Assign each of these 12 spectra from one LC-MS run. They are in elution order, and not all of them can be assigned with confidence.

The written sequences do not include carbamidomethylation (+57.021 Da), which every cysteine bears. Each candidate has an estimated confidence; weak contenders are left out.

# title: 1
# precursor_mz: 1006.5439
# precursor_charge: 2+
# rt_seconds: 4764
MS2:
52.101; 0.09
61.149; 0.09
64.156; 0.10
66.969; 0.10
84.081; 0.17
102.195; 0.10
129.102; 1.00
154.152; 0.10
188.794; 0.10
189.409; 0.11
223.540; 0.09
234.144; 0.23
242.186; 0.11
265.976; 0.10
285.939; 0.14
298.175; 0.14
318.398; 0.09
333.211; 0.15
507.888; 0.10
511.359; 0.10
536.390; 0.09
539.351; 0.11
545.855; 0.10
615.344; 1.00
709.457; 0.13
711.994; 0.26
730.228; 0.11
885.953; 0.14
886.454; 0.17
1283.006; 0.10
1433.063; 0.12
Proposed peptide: KIPSIGLGTWQSEPGQVSK - 0.90
Calculated mass: 2011.0738 Da; Source protein: Alcohol dehydrogenase (NADP ) (CNAG_01896, J9VUF9)
Labelled peaks:
129.102: y1-H2O
615.344: y6
234.144: y2
84.081: imm(K-NH3)
886.454: y17++ iso1
333.211: y3
298.175: internal IPS
885.953: y17++
709.457: b7
242.186: b2
539.351: b5
511.359: a5

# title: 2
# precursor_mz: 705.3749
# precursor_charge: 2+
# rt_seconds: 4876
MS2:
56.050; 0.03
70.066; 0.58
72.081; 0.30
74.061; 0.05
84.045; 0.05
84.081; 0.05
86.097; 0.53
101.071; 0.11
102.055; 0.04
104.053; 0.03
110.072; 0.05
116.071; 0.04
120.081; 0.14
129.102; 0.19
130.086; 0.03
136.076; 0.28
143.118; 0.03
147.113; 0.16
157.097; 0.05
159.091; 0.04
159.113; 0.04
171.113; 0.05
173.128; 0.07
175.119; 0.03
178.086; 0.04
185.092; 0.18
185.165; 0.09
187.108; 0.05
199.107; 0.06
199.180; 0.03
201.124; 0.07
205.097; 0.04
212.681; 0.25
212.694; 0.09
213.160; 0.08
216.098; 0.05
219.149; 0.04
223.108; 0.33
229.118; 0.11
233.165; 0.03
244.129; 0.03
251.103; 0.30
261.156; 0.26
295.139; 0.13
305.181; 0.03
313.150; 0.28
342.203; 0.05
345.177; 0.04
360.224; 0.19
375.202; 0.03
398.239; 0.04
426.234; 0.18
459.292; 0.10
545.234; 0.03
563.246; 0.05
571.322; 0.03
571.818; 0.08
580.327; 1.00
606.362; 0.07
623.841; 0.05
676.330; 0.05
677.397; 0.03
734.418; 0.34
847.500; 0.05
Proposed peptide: YSPSQIGAFVVNK - 0.99
Calculated mass: 1408.7351 Da; Source protein: Iron-sulfur cluster biogenesis chaperone, mitochondrial (CNAG_05199, J9VPF5)
Labelled peaks:
580.327: y11++
70.066: imm(P)
86.097: imm(L/I)
734.418: y7
223.108: a2
72.081: imm(V)
251.103: b2
136.076: imm(Y)
313.150: internal PSQ
261.156: y2
360.224: y3
129.102: y1-H2O
426.234: internal PSQI
185.092: internal SP
147.113: y1
120.081: imm(F)
295.139: internal PSQ-H2O
101.071: imm(Q)
459.292: y4
571.818: y11-NH3++
606.362: y5
84.045: imm(Q-NH3)
84.081: imm(K-NH3)
847.500: y8
157.097: internal SP-CO
563.246: b5
171.113: internal IG
623.841: y12++
216.098: internal SQ
676.330: b6
244.129: y2-NH3
375.202: internal GAFV
545.234: b5-H2O
571.322: y11-H2O++
143.118: internal IG-CO
677.397: y6
130.086: y1-NH3

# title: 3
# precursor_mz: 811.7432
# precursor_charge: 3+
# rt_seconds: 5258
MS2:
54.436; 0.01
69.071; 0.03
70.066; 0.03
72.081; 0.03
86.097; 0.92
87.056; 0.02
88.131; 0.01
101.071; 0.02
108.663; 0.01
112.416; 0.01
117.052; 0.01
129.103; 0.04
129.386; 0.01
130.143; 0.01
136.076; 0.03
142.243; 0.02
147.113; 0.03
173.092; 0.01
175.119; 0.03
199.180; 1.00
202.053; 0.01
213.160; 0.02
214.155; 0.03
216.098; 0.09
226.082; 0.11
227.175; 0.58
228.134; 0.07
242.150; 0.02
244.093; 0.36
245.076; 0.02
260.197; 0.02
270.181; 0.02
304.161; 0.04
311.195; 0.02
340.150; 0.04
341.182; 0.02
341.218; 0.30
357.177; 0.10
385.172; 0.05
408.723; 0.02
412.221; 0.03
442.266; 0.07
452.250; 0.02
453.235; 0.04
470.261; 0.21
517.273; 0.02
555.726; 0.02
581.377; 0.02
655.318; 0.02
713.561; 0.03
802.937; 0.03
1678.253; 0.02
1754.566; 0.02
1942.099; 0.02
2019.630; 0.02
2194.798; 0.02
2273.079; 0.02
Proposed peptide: IINEPTAAAIAYGLDEKTEEER - 0.60; else something unlisted - 0.40
Labelled peaks:
199.180: a2
86.097: imm(L/I)
227.175: b2
244.093: internal NE
341.218: b3
470.261: b4
226.082: internal NE-H2O
357.177: internal INE
216.098: internal NE-CO
442.266: a4
228.134: internal IN
304.161: y2
453.235: b4-NH3
70.066: imm(P)
175.119: y1
136.076: imm(Y)
412.221: internal PTAAA
341.182: internal PTAA
87.056: imm(N)
245.076: internal DE
452.250: b4-H2O
173.092: internal TA

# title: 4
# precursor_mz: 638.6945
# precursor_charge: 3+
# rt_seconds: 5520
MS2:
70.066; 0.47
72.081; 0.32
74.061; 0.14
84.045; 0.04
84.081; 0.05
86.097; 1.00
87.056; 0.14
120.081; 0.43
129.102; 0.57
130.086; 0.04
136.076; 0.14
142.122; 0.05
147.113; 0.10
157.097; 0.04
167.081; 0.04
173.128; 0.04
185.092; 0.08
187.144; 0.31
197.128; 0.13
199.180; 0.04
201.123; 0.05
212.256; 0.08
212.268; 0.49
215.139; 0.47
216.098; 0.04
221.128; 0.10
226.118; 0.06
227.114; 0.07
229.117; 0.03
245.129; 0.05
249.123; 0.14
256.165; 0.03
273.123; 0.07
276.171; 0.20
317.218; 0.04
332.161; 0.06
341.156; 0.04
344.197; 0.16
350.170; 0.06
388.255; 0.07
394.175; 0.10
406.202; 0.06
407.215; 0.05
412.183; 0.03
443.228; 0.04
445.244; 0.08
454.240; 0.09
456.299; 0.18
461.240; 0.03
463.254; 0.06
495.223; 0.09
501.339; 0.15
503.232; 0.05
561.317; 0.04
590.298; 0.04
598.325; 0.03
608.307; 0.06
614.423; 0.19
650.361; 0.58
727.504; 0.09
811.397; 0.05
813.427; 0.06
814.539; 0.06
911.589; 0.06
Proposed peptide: FKPQDATTNPSLILAAVK - 0.99
Calculated mass: 1913.0622 Da; Source protein: Transaldolase (CNAG_01984, J9VV89)
Labelled peaks:
86.097: imm(L/I)
129.102: y1-H2O
70.066: imm(P)
120.081: imm(F)
72.081: imm(V)
276.171: b2
614.423: y6
456.299: y9++
501.339: y5
87.056: imm(N)
74.061: y1++
147.113: y1
727.504: y7
185.092: internal PS
388.255: y4
814.539: y8
226.118: internal PQ
911.589: y9
201.123: internal SL
84.081: imm(K-NH3)
317.218: y3
130.086: y1-NH3
216.098: internal TN
167.081: internal PS-H2O
84.045: imm(Q-NH3)
173.128: internal SL-CO
157.097: internal PS-CO
256.165: internal LAA
412.183: internal PQDA

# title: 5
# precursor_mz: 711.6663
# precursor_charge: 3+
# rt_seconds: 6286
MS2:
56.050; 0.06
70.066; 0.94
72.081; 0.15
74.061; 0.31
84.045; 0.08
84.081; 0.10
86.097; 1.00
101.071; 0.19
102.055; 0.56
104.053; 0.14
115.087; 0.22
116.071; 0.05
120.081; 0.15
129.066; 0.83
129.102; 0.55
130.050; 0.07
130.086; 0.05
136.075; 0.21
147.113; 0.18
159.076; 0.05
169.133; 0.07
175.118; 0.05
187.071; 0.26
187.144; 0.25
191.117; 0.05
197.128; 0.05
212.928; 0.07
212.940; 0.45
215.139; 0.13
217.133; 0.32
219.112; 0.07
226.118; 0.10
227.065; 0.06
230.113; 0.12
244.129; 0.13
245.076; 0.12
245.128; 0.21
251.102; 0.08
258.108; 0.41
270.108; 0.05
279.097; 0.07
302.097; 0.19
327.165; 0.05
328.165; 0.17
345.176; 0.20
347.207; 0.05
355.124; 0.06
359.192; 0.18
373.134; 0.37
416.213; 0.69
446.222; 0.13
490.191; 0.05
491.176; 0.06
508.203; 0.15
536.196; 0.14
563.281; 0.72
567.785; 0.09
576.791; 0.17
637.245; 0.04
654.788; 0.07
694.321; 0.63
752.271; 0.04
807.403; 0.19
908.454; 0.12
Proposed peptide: AGEDYTDKTPFTIMFGPDK - 0.99
Calculated mass: 2131.9772 Da; Source protein: Calnexin (CNE1, J9VLH0)
Labelled peaks:
86.097: imm(L/I)
70.066: imm(P)
129.066: b2
563.281: y5
416.213: y4
694.321: y6
102.055: imm(E)
129.102: y1-H2O
258.108: b3
373.134: b4
217.133: internal PF-CO
74.061: y1++
187.071: internal GE
187.144: internal TI-CO
245.128: internal PF
136.075: imm(Y)
345.176: internal TDK
302.097: internal GED
101.071: a2
807.403: y7
147.113: y1
359.192: y3
576.791: y10++
120.081: imm(F)
508.203: a5
104.053: imm(M)
536.196: b5
244.129: y2-H2O
215.139: internal TI
446.222: internal TDKT
245.076: internal ED
230.113: a3
908.454: y8
84.081: imm(K-NH3)
567.785: y10-H2O++
251.102: internal DY-CO
84.045: imm(E-H2O)
279.097: internal DY
654.788: b12-H2O++
355.124: b4-H2O
227.065: internal ED-H2O
159.076: internal GE-CO
327.165: internal TDK-H2O
130.086: y1-NH3
197.128: internal TI-H2O
270.108: internal GPD
752.271: b7
637.245: b6

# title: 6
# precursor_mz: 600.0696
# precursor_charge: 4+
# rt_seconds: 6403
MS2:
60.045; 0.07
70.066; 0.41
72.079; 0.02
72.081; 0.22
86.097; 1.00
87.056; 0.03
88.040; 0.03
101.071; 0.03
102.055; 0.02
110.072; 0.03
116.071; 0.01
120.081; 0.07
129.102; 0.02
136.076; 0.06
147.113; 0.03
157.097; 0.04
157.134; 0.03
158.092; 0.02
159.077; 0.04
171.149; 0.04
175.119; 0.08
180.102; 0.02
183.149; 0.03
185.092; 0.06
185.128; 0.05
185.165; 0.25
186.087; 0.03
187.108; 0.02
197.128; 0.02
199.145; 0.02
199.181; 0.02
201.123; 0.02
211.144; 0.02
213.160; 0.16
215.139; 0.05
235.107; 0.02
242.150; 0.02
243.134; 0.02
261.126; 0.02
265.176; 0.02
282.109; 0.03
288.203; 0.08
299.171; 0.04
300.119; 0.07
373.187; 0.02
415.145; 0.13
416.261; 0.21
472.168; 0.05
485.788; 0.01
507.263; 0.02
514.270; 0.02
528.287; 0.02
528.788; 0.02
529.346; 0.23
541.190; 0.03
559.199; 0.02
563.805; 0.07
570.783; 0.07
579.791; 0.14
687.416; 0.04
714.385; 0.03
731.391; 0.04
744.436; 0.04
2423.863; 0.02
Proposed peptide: LVYAHFPINALPSDDGSALQIR - 0.99
Calculated mass: 2396.2488 Da; Source protein: Large subunit ribosomal protein L9e (CNAG_00034, J9VDR3)
Labelled peaks:
86.097: imm(L/I)
70.066: imm(P)
185.165: a2
529.346: y4
72.081: imm(V)
416.261: y3
213.160: b2
579.791: y11++
415.145: internal PSDD
175.119: y1
288.203: y2
120.081: imm(F)
563.805: b10++
570.783: y11-H2O++
60.045: imm(S)
300.119: internal PSD
136.076: imm(Y)
185.092: internal PS
472.168: internal PSDDG
185.128: internal AL
744.436: y7
687.416: y6
299.171: internal INA
731.391: b6
157.097: internal PS-CO
159.077: internal SA
186.087: internal NA
282.109: internal PSD-H2O
157.134: internal AL-CO
87.056: imm(N)
183.149: internal PI-CO
101.071: imm(Q)
110.072: imm(H)
88.040: imm(D)
242.150: internal LQ
265.176: y4++
528.788: b9++ iso1
235.107: internal YA
158.092: y1-NH3
211.144: internal PI
559.199: internal PSDDGS
528.287: b9++

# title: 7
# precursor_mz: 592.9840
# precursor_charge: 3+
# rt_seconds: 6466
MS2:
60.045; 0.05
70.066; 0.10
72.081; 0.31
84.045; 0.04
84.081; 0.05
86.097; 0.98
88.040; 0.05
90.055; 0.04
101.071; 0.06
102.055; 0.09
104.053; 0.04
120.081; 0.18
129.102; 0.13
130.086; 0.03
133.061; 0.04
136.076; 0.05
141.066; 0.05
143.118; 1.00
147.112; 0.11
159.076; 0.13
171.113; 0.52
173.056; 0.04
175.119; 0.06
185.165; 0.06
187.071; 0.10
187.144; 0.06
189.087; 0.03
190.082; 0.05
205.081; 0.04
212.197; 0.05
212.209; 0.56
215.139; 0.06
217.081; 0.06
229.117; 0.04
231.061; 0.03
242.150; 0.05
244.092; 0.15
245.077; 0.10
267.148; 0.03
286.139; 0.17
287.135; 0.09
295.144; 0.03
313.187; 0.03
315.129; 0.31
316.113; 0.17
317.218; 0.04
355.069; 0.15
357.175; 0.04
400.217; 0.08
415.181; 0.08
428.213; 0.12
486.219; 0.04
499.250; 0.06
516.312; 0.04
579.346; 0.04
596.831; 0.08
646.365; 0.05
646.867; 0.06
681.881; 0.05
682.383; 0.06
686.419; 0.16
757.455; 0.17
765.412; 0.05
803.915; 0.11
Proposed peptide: GLDEAVADKIGEYVGLK - 0.99
Calculated mass: 1775.9305 Da; Source protein: histidine--tRNA ligase (CNAG_01544, J9VYL9)
Labelled peaks:
143.118: a2
86.097: imm(L/I)
171.113: b2
72.081: imm(V)
316.113: internal DEA
286.139: b3
129.102: y1-H2O
159.076: internal AD-CO
147.112: y1
803.915: y15++
245.077: internal DE
187.071: internal AD
102.055: imm(E)
415.181: b4
596.831: y11++
682.383: y13++ iso1
646.867: y12++ iso1
217.081: internal DE-CO
136.076: imm(Y)
646.365: y12++
765.412: y7
681.881: y13++
88.040: imm(D)
84.081: imm(K-NH3)
242.150: internal AVA
317.218: y3
357.175: internal AVAD
229.117: internal LD
486.219: b5
84.045: imm(E-H2O)
579.346: y5
130.086: y1-NH3

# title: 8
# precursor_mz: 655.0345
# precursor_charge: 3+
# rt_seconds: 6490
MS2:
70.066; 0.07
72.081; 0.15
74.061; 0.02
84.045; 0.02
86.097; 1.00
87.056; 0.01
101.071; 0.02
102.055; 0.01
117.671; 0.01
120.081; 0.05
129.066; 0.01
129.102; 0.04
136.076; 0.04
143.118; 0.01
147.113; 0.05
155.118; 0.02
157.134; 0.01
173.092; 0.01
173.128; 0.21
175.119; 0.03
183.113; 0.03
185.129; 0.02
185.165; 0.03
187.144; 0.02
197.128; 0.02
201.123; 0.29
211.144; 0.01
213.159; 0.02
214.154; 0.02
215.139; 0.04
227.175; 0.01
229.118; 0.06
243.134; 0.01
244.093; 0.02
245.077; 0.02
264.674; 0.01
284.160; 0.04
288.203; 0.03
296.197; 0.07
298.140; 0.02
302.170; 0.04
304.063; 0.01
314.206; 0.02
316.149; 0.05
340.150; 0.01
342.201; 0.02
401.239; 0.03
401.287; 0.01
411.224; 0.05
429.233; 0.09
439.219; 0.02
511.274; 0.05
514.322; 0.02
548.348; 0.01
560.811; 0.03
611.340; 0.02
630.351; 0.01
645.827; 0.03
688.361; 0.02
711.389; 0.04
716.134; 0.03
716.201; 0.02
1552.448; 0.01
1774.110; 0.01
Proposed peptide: LSLDLSTLVPHVSGPNSVK - 0.90
Calculated mass: 1962.0786 Da; Source protein: Homoaconitase, mitochondrial (CNAG_02565, J9VIU5)
Labelled peaks:
86.097: imm(L/I)
201.123: b2
173.128: a2
72.081: imm(V)
429.233: b4
70.066: imm(P)
296.197: b3-H2O
229.118: internal LD
511.274: y10++
316.149: internal SLD
147.113: y1
411.224: b4-H2O
302.170: internal LST
215.139: internal TL
129.102: y1-H2O
284.160: internal LST-H2O
711.389: y14++
401.239: a4
185.165: internal LV-CO
183.113: b2-H2O
560.811: y11++
213.159: internal LV
298.140: internal SLD-H2O
314.206: b3
688.361: y7
74.061: y1++
342.201: internal LDL
611.340: b6-H2O
187.144: internal TL-CO
197.128: internal VP
87.056: imm(N)

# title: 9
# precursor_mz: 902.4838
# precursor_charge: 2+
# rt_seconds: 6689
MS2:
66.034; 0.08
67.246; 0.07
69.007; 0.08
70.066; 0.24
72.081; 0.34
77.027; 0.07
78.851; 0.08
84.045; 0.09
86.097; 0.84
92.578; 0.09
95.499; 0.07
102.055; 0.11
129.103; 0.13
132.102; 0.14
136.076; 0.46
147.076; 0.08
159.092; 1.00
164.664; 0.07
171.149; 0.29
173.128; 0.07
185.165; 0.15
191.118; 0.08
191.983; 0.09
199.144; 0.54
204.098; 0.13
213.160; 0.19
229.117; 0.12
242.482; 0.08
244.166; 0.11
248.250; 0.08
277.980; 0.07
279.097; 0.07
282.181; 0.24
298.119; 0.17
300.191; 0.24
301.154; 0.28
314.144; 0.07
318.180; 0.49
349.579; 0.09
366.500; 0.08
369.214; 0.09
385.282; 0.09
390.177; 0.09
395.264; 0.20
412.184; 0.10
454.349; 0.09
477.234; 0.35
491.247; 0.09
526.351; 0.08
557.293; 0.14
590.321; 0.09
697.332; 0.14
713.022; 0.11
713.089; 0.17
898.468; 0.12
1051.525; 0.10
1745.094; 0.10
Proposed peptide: VVYDITSKPPGTVEWL - 0.90
Calculated mass: 1802.9455 Da; Source protein: GMP synthase [glutamine-hydrolyzing] (GUA1, J9VUY6)
Labelled peaks:
159.092: imm(W)
86.097: imm(L/I)
199.144: b2
318.180: y2
136.076: imm(Y)
477.234: b4
72.081: imm(V)
171.149: a2
70.066: imm(P)
557.293: y10++
132.102: y1
229.117: internal DI
898.468: y8
102.055: imm(E)
590.321: b5
84.045: imm(E-H2O)
491.247: internal VYDI
279.097: internal YD

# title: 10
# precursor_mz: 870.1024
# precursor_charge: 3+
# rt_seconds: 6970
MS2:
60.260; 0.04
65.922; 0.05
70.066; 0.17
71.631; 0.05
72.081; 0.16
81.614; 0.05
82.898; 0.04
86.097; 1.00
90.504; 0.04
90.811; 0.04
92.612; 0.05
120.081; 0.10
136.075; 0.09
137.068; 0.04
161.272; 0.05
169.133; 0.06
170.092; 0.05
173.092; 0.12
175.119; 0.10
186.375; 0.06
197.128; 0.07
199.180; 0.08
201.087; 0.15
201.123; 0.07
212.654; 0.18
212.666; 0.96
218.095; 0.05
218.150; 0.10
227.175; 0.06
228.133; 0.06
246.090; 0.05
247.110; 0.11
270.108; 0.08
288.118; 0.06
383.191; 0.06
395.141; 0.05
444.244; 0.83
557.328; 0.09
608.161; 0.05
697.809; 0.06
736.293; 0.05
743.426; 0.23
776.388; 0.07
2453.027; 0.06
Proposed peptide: AESLMYRQWGGDIINMSVIPEAK - 0.90
Calculated mass: 2607.2825 Da; Source protein: S-methyl-5'-thioadenosine phosphorylase (CNAG_00165, J9VDD8)
Labelled peaks:
86.097: imm(L/I)
444.244: y4
743.426: y7
70.066: imm(P)
72.081: imm(V)
201.087: b2
173.092: a2
218.150: y2
136.075: imm(Y)
557.328: y5
199.180: internal II-CO
270.108: b3-H2O
201.123: y2-NH3
227.175: internal II
288.118: b3
697.809: b12++
228.133: internal IN
383.191: b4-H2O
246.090: internal NM
218.095: internal NM-CO

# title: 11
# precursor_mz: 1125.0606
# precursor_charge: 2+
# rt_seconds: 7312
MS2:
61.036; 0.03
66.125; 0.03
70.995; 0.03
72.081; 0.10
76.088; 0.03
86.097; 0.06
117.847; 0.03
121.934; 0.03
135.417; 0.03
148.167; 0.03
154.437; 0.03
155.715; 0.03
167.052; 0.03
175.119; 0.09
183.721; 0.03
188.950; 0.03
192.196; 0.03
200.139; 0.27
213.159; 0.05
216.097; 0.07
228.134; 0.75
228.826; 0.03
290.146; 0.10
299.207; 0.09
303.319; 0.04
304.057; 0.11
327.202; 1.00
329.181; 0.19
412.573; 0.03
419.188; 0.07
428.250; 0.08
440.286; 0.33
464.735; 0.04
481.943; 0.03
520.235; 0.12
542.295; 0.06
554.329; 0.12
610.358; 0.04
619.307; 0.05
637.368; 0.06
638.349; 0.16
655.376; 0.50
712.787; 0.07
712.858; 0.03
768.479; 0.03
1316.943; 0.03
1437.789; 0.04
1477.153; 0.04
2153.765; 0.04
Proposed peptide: NIVLNTPFLSSPMDTVTEDR - 0.99
Calculated mass: 2248.1045 Da; Source protein: Inosine-5'-monophosphate dehydrogenase (CNAG_00441, J9VET5)
Labelled peaks:
327.202: b3
228.134: b2
655.376: b6
440.286: b4
200.139: a2
329.181: internal LNT
638.349: b6-NH3
554.329: b5
520.235: y4
290.146: y2
72.081: imm(V)
175.119: y1
299.207: a3
428.250: internal VLNT
216.097: internal NT
419.188: y3
86.097: imm(L/I)
637.368: b6-H2O
619.307: y5
213.159: internal IV

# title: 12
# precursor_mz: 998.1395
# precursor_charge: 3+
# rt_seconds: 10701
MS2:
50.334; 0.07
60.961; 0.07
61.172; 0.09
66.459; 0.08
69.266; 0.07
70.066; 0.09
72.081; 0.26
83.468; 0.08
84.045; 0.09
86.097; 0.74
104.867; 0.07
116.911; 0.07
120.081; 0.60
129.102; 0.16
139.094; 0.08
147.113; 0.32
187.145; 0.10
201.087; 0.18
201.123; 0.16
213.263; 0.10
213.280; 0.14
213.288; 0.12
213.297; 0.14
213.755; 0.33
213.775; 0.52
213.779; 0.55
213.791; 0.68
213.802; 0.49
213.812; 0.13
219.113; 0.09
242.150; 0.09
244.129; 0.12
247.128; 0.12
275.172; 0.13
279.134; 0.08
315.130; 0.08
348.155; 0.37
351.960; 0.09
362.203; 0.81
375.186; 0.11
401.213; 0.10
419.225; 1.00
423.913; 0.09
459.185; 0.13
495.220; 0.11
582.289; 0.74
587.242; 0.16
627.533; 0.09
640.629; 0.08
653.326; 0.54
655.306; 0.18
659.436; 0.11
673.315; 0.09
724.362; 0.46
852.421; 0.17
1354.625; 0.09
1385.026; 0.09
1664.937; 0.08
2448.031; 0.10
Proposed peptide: DGAGSATLSM(ox)AQAGAEFAEFVLQAAYGSQK - 0.90
Calculated mass: 2991.3920 Da; Source protein: malate dehydrogenase (CNAG_03266, J9VPV1)
Labelled peaks:
419.225: y4
362.203: y3
86.097: imm(L/I)
582.289: y5
120.081: imm(F)
653.326: y6
724.362: y7
348.155: internal AEF
147.113: y1
72.081: imm(V)
655.306: b8-H2O
201.087: internal AE
852.421: y8
129.102: y1-H2O
201.123: internal LS
459.185: b6
275.172: y2
401.213: y4-H2O
673.315: b8
219.113: internal FA
242.150: internal LQ
84.045: imm(E-H2O)

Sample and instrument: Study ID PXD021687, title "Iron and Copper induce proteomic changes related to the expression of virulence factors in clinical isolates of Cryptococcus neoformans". This sample is of Cryptococcus neoformans VNI origin. The sample: strain: clinical isolate 2807 (VNI); material: cytoplasmic protein extract of yeast cells; medium: minimal medium. The enzyme used for digestion was trypsin. Instrument used: Q Exactive HF.